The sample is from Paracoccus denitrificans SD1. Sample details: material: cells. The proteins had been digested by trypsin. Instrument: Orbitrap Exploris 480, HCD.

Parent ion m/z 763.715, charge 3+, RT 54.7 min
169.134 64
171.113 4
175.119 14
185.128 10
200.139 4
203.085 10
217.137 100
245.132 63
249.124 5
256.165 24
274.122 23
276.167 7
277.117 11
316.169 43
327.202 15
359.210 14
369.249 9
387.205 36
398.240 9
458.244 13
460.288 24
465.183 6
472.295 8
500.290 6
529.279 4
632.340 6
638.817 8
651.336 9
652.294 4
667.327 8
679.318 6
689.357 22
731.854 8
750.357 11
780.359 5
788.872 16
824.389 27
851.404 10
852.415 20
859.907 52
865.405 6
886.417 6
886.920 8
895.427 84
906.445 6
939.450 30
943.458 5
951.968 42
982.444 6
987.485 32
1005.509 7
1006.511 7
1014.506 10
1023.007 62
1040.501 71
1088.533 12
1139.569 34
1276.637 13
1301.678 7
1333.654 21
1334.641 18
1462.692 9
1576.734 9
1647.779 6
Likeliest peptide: IMAALAAANEGHVTSYGGDAITR (99%)
Mods: none; Bonds covered: 20 of 22; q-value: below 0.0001; Taxon: Paracoccus denitrificans; Precursor neutral mass: 2288.123 Da
Assignments:
175.119 → y1
185.128 → internal AL
203.085 → internal MA
217.137 → a2
245.132 → b2
256.165 → internal AAL
274.122 → internal MAA
276.167 → y2
316.169 → b3
327.202 → internal AALA
359.210 → a4
387.205 → b4
460.288 → y4
472.295 → a5
500.290 → b5
632.340 → y6
638.817 → y12++
667.327 → y13++
689.357 → y7
731.854 → y14++
780.359 → y15-NH3++
788.872 → y15++
824.389 → y16++
852.415 → y8
859.907 → y17++
886.417 → y18-H2O++
886.920 → y18-NH3++
895.427 → y18++
939.450 → y9
943.458 → y19-NH3++
951.968 → y19++
987.485 → y20++
1023.007 → y21++
1040.501 → y10
1088.533 → y22++
1139.569 → y11
1276.637 → y12
1333.654 → y13
1462.692 → y14
1576.734 → y15
1647.779 → y16